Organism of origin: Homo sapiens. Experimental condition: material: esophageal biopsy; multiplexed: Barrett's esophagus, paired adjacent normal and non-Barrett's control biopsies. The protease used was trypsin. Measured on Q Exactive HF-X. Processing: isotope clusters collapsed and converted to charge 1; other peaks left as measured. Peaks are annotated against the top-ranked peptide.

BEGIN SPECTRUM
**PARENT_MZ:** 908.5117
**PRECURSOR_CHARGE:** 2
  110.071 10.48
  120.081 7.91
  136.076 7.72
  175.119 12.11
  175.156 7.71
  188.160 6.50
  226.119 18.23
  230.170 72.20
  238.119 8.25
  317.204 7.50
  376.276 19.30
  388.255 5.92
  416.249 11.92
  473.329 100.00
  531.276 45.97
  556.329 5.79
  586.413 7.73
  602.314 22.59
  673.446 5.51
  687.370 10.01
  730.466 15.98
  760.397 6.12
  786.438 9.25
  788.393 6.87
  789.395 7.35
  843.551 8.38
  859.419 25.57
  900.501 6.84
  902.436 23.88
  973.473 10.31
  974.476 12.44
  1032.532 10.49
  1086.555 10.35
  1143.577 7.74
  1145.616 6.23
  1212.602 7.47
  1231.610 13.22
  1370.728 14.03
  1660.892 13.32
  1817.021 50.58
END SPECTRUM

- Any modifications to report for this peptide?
  Yes. Present: a TMT 6/10/11-plex tag on the N-terminus and a TMT 6/10/11-plex tag on K12.

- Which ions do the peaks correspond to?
  cleaved tag 230.170; y1 376.276; a1 388.255; b1 416.249; y2 473.329; b2 531.276; y3 586.413; b3 602.314; y4 673.446; y5 730.466; a4 760.397; b4 788.393; y6 843.551; b5 902.436; b6 973.473; b6 M+1 974.476; b7 1086.555; b8 1143.577; b9-H2O 1212.602

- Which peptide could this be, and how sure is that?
    [+229.1629]-WDAWNALGSLPK[+229.1629] (99%)

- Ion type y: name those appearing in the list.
  y1, y2, y3, y4, y5 and y6.

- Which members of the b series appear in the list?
  b1, b2, b3, b4, b5, b6, b7 and b8.

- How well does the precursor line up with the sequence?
  Since the calculated m/z is 908.5115, the error works out to +0.2 ppm.